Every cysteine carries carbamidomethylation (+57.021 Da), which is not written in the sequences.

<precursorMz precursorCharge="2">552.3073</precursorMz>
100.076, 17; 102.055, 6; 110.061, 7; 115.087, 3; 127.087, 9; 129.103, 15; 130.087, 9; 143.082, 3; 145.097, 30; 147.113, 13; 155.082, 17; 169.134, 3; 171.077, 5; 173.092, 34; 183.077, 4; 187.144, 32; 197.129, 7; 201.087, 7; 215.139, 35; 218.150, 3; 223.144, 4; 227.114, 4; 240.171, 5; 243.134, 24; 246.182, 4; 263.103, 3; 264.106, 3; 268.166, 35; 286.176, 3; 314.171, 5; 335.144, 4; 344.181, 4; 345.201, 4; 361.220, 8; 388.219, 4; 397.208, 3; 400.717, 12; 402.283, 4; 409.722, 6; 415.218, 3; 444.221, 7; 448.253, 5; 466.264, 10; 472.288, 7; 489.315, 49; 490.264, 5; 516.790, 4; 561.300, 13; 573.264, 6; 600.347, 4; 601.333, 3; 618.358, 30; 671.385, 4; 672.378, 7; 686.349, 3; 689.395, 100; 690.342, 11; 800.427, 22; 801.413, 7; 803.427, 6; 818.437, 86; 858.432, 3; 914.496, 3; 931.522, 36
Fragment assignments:
- immonium E, 102.055
- y1-H2O, 129.103
- y1-NH3, 130.087
- a2, 145.097
- y1, 147.113
- b2-H2O, 155.082
- b2, 173.092
- internal EA-H2O, 183.077
- internal TL-CO, 187.144
- internal TL-H2O, 197.129
- internal EA, 201.087
- internal TL, 215.139
- internal LE, 243.134
- y2, 246.182
- b3-H2O, 268.166
- b3, 286.176
- internal LEA, 314.171
- internal TLE, 344.181
- y6^2, 345.201
- b4-H2O, 397.208
- y7-H2O^2, 400.717
- y3, 402.283
- y7^2, 409.722
- b4, 415.218
- internal AESR, 444.221
- y8^2, 466.264
- y4-NH3, 472.288
- y4, 489.315
- y9^2, 516.790
- y5-H2O, 600.347
- y5-NH3, 601.333
- y5, 618.358
- y6-H2O, 671.385
- y6, 689.395
- y7-H2O, 800.427
- y7-NH3, 801.413
- y7, 818.437
- b8, 858.432
- y8-NH3, 914.496
- y8, 931.522
Assignment: ATLEAESRVK
Probability: 0.99
Molecular formula: C46H82N14O17; Bonds covered: 9 of 9; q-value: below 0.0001; Source protein: Desmoplakin (Dsp, E9Q557); Residues: 1853-1862

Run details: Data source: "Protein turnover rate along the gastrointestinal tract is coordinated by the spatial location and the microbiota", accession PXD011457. organism=Mus musculus. The sample: fraction: SAX fraction pH 11. The protease here was trypsin. Frag. method: HCD.